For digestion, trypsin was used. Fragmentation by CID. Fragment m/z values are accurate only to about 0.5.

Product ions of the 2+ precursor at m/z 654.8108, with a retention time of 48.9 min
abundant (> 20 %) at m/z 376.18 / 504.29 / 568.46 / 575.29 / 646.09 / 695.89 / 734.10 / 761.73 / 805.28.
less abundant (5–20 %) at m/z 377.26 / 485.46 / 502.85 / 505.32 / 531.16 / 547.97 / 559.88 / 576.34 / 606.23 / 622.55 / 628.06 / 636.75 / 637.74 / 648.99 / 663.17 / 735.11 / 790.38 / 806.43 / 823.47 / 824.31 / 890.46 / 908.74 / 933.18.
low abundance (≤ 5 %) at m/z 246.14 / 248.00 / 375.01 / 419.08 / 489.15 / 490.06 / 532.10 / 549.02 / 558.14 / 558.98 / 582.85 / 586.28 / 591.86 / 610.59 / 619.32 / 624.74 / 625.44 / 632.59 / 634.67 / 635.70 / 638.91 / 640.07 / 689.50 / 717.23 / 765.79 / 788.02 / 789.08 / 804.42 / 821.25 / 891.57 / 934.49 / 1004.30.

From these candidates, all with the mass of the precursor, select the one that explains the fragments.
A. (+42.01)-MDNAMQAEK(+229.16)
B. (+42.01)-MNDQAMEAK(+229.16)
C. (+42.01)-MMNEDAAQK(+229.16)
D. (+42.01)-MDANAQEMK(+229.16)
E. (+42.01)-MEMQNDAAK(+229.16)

(+42.01)-MMNEDAAQK(+229.16), option C. Matched b and y ions by option: 6 for A, 5 for B, 15 for C, 4 for D and 3 for E.

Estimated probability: 99%
What each peak is:
ion	m/z
b7+	805.28
y1+	376.18
y2+	504.29
b6+	734.10
y8++	568.46
y3+	575.29
b4+	547.97
b7+ isotope	806.43
b8+	933.18
y1+ isotope	377.26
b4-NH3+	531.16
y7++	502.85
b6+ isotope	735.11
y2+ isotope	505.32
y6+	890.46
b5+	663.17
y3+ isotope	576.34
y7+	1004.30
b4+ isotope	549.02
b6-NH3+	717.23
b4-NH3+ isotope	532.10
y6+ isotope	891.57
b3+	419.08